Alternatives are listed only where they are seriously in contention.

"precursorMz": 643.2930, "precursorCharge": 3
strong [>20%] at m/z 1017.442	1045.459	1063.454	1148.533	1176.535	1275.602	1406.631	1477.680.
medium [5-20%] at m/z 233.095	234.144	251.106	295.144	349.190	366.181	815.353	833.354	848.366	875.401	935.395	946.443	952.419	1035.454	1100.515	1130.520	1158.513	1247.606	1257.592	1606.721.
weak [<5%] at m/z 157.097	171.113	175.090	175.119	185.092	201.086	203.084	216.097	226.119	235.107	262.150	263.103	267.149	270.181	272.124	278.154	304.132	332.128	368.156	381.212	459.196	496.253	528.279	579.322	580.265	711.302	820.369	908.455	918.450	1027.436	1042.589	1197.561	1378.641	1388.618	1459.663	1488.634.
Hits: {"TEHTQNHSQIVMAEAMT": "98%"}
PTMs: none | Mass error: +0.4 ppm | Matched intensity: 61% | Bond coverage: 11 of 16 | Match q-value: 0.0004 | Source protein: Cytosol aminopeptidase (g.23098, A0A1B6G7K8) | Neutral mass: 1926.857 Da
Peaks accounted for:
internal MA-CO	175.09
internal AE	201.09
internal MA	203.08
internal SQ	216.10
y2-H2O	233.10
b4 2+	235.11
y2	251.11
internal AEA	272.12
y3-H2O	304.13
internal MAE	332.13
b3	368.16
b8-H2O 2+	459.20
b6	711.30
a7	820.37
b7	848.37
b8	935.40
a9	1035.45
b9	1063.45
a10	1148.53
b10	1176.54
a11	1247.61
b11-H2O	1257.59
b11	1275.60
y13	1459.66
b13	1477.68
b14	1606.72

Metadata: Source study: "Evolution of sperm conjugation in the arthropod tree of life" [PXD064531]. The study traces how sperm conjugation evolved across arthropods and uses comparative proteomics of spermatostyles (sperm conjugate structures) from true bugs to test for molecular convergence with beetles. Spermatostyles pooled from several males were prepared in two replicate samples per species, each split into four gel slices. Protease for the digest: trypsin. MS used: Orbitrap Fusion Lumos.